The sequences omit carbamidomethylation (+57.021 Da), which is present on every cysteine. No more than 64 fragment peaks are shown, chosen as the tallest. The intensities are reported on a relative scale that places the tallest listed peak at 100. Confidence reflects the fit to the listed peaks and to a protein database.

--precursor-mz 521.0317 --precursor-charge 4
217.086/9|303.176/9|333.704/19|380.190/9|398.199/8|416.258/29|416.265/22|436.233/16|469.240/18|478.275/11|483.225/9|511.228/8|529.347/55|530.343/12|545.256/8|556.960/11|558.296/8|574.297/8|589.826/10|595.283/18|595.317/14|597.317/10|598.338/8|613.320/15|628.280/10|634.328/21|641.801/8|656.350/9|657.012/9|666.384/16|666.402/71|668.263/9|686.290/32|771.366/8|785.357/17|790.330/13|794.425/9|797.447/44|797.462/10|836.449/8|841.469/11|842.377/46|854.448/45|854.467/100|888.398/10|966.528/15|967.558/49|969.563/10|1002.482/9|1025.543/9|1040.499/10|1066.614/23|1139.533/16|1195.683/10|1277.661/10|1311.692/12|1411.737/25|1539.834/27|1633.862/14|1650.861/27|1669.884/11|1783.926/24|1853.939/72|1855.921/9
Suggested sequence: IIADEKTDEVLGMHIIGAR (confidence 0.99)
Mods: none; Formula: C90H153N25O29S; Precursor mass error: -0.5 ppm; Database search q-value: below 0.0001; Species: Chryseobacterium nematophagum; Order not shown by the fragments: I1-A3, T7-D8, G17-R19
Peak assignments: {"y3": 303.176, "y6++": 333.704, "y4": 416.265, "y5": 529.347, "y15+++": 556.960, "y11-NH3++": 589.826, "y16+++": 595.317, "y11++": 598.338, "b12-NH3++": 634.328, "y6": 666.402, "y7": 797.447, "y8": 854.467, "y9": 967.558, "y10": 1066.614, "y11": 1195.683, "y13": 1411.737, "y14": 1539.834, "y15-H2O": 1650.861, "y16": 1783.926}

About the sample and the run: Species sampled: Chryseobacterium nematophagum. The study asks how Rhs toxin complexes (RtnA, RtnB, RtnC) of Chryseobacterium nematophagum are secreted and whether secretion depends on the type IX secretion system. Culture supernatant proteins (secretomes) from wild type and a T9SS mutant were compared by label-free proteomics, three replicates each. The sample: material: culture supernatant (secreted proteins); genotype: wild type; time: overnight culture; extract: TCA precipitation. The peptides come from proteins digested with trypsin. The measurements were made on timsTOF HT.